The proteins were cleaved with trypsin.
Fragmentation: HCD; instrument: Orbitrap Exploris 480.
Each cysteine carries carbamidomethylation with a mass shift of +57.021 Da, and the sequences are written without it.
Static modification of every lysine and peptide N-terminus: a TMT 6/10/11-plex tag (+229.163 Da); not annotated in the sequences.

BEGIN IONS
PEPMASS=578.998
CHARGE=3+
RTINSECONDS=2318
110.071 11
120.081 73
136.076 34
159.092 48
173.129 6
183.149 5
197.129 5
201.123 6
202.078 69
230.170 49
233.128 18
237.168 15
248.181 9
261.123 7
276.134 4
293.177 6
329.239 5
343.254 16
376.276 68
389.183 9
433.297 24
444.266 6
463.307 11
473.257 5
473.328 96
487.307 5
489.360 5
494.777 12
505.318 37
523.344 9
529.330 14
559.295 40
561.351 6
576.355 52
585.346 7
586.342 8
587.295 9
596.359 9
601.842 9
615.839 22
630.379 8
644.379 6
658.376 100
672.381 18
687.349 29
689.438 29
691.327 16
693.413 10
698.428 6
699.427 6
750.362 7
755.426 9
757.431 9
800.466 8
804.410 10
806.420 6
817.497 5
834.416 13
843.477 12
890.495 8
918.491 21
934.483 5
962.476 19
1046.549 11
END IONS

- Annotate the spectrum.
  - 136.076: imm Y
- 159.092: imm W
- 230.170: cleaved tag
- 343.254: b1
- 376.276: y1
- 389.183: int PYQ
- 487.307: y2-18
- 505.318: y2
- 529.330: b2
- 576.355: y3
- 630.379: a3
- 658.376: b3
- 689.438: y4
- 755.426: b4
- 800.466: y5-17
- 817.497: y5
- 890.495: a5
- 918.491: b5
- 1046.549: b6

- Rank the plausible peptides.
  IWEPYQLAEK (confidence 0.99)

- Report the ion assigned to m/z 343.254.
  m/z 343.254 = b1; the first residue (I), charge 1+.